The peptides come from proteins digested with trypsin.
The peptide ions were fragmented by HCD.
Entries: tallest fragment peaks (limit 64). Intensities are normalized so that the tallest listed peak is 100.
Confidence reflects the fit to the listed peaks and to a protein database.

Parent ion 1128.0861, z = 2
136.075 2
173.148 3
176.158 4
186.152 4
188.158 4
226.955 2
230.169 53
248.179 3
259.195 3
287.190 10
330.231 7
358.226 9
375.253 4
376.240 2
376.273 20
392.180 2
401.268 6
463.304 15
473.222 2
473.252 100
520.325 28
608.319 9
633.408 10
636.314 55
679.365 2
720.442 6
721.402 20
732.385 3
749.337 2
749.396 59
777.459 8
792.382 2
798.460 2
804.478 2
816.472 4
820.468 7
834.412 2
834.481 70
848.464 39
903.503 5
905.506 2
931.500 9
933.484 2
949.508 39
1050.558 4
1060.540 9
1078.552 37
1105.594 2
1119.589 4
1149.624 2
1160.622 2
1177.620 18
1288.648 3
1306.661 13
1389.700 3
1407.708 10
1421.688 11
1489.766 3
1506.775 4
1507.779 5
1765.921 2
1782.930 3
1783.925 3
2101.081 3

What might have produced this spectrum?
[TMT6plex]-GADYLVTEVEN[Deamidated]GGSLGSK[TMT6plex] (fairly confident)

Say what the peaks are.
376.273: y1; 463.304: y2; 520.325: y3; 633.408: y4; 720.442: y5; 777.459: y6; 834.481: y7; 1407.708: y12; 1506.775: y13; 1782.930: y15; 287.190: b1; 358.226: b2; 473.252: b3; 636.314: b4; 749.396: b5; 848.464: b6; 949.508: b7; 1078.552: b8; 1177.620: b9; 1306.661: b10; 1421.688: b11; 816.472: y7-H2O; 1389.700: y12-H2O; 931.500: b7-H2O; 1060.540: b8-H2O; 1288.648: b10-H2O; 259.195: a1; 330.231: a2; 608.319: a4; 721.402: a5; 820.468: a6; 1050.558: a8; 1149.624: a9; 392.180: int DYL; 136.075: Y immonium; 230.169: intact tag; 1507.779: y13 13C; 1783.925: y15 13C

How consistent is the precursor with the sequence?
The error is -7.0 ppm, given a calculated m/z of 1128.0940.